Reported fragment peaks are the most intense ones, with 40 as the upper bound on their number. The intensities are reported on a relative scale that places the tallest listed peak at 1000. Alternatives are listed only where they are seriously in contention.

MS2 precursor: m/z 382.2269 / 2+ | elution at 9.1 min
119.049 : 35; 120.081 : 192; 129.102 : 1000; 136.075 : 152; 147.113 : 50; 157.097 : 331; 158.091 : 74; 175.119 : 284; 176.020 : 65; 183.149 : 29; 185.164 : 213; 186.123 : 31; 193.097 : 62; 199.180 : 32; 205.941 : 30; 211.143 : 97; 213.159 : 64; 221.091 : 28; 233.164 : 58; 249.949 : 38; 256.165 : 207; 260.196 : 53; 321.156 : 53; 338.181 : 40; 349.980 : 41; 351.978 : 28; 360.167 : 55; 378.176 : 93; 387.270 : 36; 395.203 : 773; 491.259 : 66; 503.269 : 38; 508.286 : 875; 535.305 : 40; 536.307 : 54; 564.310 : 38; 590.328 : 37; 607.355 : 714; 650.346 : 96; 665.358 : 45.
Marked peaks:
m/z 129.102: a2
m/z 136.075: imm. Y
m/z 157.097: b2
m/z 158.091: y1-NH3
m/z 175.119: y1
m/z 185.164: int. VL-CO
m/z 193.097: int. GY-CO
m/z 213.159: int. VL
m/z 221.091: int. GY
m/z 256.165: b3
m/z 321.156: y2-NH3
m/z 338.181: y2
m/z 378.176: y3-NH3
m/z 395.203: y3
m/z 491.259: y4-NH3
m/z 508.286: y4
m/z 590.328: y5-NH3
m/z 607.355: y5
Top hit: GVVLGYR, very high
Formula: C35H58N10O9
Precursor mass error: +0.6 ppm
Source protein: Large ribosomal subunit protein eL33 (rpl35a, Q55BN7)
Location: 8-14

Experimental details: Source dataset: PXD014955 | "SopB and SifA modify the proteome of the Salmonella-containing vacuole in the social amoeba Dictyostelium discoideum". The study covers Dictyostelium discoideum and Salmonella enterica subsp. enterica serovar Typhimurium str. 14028S. Recorded for this sample: fraction: gel slice 1. Protein digestion was performed with trypsin. The spectra come from Q Exactive, and fragmentation was by HCD.